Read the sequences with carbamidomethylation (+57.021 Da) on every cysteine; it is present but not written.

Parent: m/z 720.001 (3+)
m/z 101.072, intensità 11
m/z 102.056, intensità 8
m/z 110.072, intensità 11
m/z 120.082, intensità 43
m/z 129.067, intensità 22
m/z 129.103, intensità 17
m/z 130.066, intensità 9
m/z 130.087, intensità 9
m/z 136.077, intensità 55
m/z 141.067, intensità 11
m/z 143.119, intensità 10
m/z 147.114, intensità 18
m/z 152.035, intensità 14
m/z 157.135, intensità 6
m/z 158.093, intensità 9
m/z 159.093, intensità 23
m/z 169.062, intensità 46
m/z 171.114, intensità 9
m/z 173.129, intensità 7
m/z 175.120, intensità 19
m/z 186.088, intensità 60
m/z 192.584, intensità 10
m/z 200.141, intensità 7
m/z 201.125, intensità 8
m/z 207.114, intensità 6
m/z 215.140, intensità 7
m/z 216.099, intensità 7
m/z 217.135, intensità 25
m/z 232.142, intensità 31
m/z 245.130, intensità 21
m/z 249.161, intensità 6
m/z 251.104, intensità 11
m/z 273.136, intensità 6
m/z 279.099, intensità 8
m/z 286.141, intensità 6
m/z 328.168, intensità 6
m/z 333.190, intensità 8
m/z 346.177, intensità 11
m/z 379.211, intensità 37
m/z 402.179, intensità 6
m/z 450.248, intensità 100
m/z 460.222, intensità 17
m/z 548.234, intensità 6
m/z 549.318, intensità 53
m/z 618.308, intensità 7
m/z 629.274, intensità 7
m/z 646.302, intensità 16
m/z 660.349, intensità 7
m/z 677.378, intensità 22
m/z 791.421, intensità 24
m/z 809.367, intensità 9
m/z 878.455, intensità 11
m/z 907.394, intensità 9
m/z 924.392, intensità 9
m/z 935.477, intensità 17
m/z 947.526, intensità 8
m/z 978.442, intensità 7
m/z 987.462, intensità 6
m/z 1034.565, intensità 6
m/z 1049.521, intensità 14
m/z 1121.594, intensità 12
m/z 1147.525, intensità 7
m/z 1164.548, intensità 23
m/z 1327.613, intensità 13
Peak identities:
175.120 y_1
232.142 y_2
379.211 y_3
450.248 y_4
549.318 y_5
677.378 y_6
791.421 y_7
878.455 y_8
935.477 y_9
1049.521 y_10
1164.548 y_11
1327.613 y_12
186.088 b_2
660.349 y_6-NH3
1147.525 y_11-NH3
978.442 y_17-NH3 2+
169.062 b_2-NH3
158.093 a_2
143.119 int(VA-CO)
171.114 int(VA)
216.099 int(TN)
217.135 int(PF-CO)
245.130 int(PF)
251.104 int(YD-CO)
279.099 int(YD)
328.168 int(PFT-H2O)
346.177 int(PFT)
402.179 int(TNW)
460.222 int(PFTN)
646.302 int(PFTNW)
809.367 int(PFTNWY)
101.072 immonium Q
120.082 immonium F
136.077 immonium Y
159.093 immonium W
What it could be:
1. GQPFTNWYDNGSNQVAFGR, confident
Modifications: none
Chemical formula: C96H132N28O30
Calculated mass: 2156.9664 Da
Cleavages seen: 13 of 18
Order not shown by the fragments: G1-Q2, P3-W7

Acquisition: Sample origin: Homo sapiens. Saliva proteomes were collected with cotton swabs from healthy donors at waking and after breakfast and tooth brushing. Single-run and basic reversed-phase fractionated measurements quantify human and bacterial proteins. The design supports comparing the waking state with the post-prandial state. Recorded for this sample: material: saliva; clinical group: healthy. Spectra were acquired by HCD fragmentation.